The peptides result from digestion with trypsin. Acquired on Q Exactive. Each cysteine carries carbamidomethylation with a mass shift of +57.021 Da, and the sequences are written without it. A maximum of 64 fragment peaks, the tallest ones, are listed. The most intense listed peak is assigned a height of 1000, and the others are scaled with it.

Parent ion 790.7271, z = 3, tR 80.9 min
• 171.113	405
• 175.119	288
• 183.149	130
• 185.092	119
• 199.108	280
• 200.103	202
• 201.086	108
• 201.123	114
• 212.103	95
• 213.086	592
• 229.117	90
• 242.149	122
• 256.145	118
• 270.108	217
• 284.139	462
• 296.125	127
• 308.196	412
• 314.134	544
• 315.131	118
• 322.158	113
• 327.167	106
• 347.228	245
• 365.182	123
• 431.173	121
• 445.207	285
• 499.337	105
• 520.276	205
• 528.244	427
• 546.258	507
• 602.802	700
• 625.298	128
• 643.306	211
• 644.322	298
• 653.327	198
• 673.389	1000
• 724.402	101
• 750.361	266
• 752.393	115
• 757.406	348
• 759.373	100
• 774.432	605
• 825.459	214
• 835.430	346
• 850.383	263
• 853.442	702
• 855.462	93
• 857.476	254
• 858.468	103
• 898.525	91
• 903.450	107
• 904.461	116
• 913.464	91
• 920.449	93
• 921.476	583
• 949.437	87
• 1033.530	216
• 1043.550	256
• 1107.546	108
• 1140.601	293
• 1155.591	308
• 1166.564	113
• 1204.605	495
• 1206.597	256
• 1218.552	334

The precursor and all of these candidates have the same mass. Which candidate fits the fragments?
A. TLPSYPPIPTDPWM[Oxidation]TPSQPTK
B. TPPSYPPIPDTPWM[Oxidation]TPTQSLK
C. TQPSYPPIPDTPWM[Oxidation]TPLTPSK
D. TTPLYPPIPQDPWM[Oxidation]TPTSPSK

Candidate B: TPPSYPPIPDTPWM[Oxidation]TPTQSLK.

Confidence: 99%
Annotation:
a2	171.11
PS internal	185.09
b2	199.11
SL internal	201.12
PD internal	213.09
PW-CO internal	256.15
PW internal	284.14
PDT-H2O internal	296.13
PPI internal	308.20
PDT internal	314.13
PTQ internal	327.17
y3	347.23
b4-H2O	365.18
PWM[Oxidation] internal	431.17
PPSY internal	445.21
PPIPD internal	520.28
b5-H2O	528.24
b5	546.26
y10 2+	602.80
b6-H2O	625.30
b6	643.31
y11-H2O 2+	644.32
y11 2+	653.33
y6	673.39
y13-H2O 2+	750.36
y7-NH3	757.41
y13 2+	759.37
y7	774.43
b8-H2O	835.43
b8	853.44
y8-CH4SO	857.48
y8-H2O	903.45
y8-H2O isotope	904.46
y8	921.48
y9-CH4SO	1043.55
y9	1107.55
y10-CH4SO	1140.60
b11	1166.56
y10	1204.61